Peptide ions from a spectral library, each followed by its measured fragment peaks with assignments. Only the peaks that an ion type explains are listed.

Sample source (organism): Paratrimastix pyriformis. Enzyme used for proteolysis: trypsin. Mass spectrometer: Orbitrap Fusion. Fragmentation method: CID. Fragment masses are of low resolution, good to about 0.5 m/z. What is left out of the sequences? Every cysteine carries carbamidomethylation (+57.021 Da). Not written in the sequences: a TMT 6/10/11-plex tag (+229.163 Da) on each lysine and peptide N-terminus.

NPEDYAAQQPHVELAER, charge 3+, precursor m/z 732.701
424.84 23 b5++
460.48 31 b6++
476.05 53 y8++
488.27 13 y4
495.93 11 b7++
530.84 10 y9-H2O++
617.23 24 y5
618.31 11 y5 M+1
624.00 14 b9++
639.53 11 y11++
685.29 54 b4
686.34 19 b4 M+1
716.42 26 y6
741.20 10 b11++
756.68 21 y13++
790.71 14 b12++
848.41 22 b5
853.57 14 y7
919.50 39 b6
920.52 22 b6 M+1
927.44 18 y16++
950.50 100 y8
951.50 72 y8 M+1
990.49 32 b7
991.48 19 b7 M+1
1011.97 24 b16++
1078.60 11 y9
1118.62 12 b8
1119.55 10 b8 M+1
Reliability: almost certain

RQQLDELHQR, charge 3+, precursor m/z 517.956
175.19 8 y1
303.25 6 y2
321.89 5 b3++
399.48 12 y6++
435.97 100 b5++
440.25 9 y3
460.17 10 b9+++
486.46 34 a2
496.39 5 b2-H2O
497.29 50 b2-NH3
500.67 36 b6++
553.33 12 y4
554.35 5 y4 M+1
556.77 9 b7++
625.64 36 b8++
682.36 35 y5
683.44 11 y5 M+1
689.41 17 b9++
797.39 8 y6
Reliability: almost certain